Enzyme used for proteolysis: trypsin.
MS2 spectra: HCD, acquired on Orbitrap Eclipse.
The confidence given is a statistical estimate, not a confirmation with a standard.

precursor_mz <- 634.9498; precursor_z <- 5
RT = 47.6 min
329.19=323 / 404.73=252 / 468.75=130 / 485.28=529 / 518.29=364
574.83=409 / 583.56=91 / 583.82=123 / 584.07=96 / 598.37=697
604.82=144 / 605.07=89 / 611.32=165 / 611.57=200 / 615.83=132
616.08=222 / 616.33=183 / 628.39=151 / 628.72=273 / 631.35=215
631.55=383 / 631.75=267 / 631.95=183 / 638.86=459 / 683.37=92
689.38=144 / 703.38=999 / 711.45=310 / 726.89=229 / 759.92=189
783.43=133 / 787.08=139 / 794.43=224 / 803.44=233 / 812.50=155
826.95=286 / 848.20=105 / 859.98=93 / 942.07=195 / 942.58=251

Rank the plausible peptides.
- (-17.03)-QRVARVDQVIQELSLSKC(+57.02)QHTIIGVPGR | 0.99

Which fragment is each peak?
329.19: y3, 404.73: b7++, 468.75: b8++, 485.28: y5, 518.29: b9++, 574.83: b10++, 598.37: y6, 631.35: p-H2O^5, 631.55: p-NH3^5, 631.75: p-NH3^5 isotope, 631.95: p-NH3^5 2nd isotope, 638.86: b11++, 683.37: y12++, 703.38: b12++, 711.45: y7, 726.89: y13++, 759.92: b13++, 783.43: y14++, 787.08: b20+++, 794.43: b14-H2O++, 803.44: b14++, 812.50: y8, 826.95: y15++, 859.98: b15++